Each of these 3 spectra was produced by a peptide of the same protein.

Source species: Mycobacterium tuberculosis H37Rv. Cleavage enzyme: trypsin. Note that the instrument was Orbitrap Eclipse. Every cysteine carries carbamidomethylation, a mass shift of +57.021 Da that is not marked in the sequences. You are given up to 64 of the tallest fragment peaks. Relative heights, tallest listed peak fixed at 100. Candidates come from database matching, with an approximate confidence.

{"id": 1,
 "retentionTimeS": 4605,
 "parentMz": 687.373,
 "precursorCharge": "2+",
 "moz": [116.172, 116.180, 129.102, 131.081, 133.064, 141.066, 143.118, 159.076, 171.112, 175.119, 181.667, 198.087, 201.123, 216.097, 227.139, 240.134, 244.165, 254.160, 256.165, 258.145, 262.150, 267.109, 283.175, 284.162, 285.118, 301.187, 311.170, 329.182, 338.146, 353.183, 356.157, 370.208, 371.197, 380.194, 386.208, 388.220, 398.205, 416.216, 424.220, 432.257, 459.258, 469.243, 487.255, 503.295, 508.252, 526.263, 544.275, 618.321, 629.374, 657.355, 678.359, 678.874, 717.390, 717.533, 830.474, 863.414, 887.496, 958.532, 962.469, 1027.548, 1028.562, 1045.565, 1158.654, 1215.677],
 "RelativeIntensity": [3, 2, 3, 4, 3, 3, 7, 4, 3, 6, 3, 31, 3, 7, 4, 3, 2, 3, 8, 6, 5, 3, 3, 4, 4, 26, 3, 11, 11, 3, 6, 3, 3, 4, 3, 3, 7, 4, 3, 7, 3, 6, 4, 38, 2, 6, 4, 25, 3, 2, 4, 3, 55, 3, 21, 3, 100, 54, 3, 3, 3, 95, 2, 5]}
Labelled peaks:
ion	m/z
y1	175.119
y2	262.150
y4	432.257
y5	503.295
y6	618.321
y7	717.390
y8	830.474
y9	887.496
y10	958.532
y11	1045.565
y12	1158.654
y13	1215.677
b2	159.076
b3	216.097
b4	329.182
b5	416.216
b6	487.255
b7	544.275
b8	657.355
y11-H2O	1027.548
b2-H2O	141.066
b3-H2O	198.087
b4-H2O	311.170
b5-H2O	398.205
b6-H2O	469.243
b7-H2O	526.263
a2	131.081
a4	301.187
a5	388.220
a6	459.258
parent-H2O++	678.359
internal GL-CO	143.118
internal GL	171.112
internal LS	201.123
internal SGL-H2O	240.134
internal SGL	258.145
ID: ASGLSAGIVDAGLSR (99%)

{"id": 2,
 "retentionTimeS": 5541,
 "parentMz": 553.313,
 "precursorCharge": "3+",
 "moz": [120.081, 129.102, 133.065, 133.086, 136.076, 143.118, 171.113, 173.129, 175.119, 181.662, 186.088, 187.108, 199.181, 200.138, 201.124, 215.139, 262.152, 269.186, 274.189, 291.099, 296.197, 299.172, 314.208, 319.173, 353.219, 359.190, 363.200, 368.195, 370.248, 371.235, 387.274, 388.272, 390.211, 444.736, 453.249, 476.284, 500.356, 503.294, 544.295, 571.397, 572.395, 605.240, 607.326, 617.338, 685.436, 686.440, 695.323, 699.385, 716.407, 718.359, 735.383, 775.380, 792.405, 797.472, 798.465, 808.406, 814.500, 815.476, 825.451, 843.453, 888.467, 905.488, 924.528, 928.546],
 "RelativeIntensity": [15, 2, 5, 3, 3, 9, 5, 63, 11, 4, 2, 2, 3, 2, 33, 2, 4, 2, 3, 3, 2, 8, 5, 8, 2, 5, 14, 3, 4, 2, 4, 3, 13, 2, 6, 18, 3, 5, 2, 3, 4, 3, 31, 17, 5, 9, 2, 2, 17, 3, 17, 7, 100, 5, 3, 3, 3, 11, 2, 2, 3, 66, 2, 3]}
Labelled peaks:
ion	m/z
y1	175.119
y2	262.152
y3	319.173
y4	390.211
y5	503.294
y6	617.338
y7	716.407
y8	815.476
b2	171.113
b4	299.172
b10	843.453
y7-NH3	699.385
y8-H2O	797.472
b10-H2O	825.451
a2	143.118
internal TLV-H2O	296.197
internal TLV	314.208
ID: GLAGVSGSTLVVNLAGSR (99%)

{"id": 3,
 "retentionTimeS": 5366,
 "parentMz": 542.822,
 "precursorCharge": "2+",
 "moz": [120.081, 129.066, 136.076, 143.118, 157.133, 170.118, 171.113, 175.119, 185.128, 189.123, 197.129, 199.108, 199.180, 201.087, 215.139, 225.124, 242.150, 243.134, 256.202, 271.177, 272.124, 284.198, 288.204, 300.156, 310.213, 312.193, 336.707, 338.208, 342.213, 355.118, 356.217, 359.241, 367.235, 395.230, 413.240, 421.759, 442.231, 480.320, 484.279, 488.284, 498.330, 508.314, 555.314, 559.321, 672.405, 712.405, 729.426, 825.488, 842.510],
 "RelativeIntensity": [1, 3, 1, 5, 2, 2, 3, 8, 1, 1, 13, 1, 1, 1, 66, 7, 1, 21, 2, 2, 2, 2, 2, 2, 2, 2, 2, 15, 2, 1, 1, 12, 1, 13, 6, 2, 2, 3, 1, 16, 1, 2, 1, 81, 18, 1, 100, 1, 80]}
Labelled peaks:
ion	m/z
y1	175.119
y2	288.204
y3	359.241
y4	488.284
y5	559.321
y6	672.405
y6++	336.707
y7	729.426
y8	842.510
y8++	421.759
b2	243.134
b3	356.217
b4	413.240
y2-NH3	271.177
y3-NH3	342.213
y7-NH3	712.405
y8-NH3	825.488
b2-H2O	225.124
b3-H2O	338.208
b4-H2O	395.230
b5-H2O	508.314
a2	215.139
internal LG-CO	143.118
internal IA-CO	157.133
internal LG	171.113
internal IA	185.128
internal AE	201.087
internal GIA	242.150
internal AEA	272.124
internal ILG	284.198
ID: EILGIAEAIR (99%)

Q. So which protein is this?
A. MoaB/Mog domain-containing protein (moaB2, O53897).

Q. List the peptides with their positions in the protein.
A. EILGIAEAIR (113-122), ASGLSAGIVDAGLSR (123-137), GLAGVSGSTLVVNLAGSR (138-155).

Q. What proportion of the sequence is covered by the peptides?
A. Together they cover 43 out of 181 residues (24%).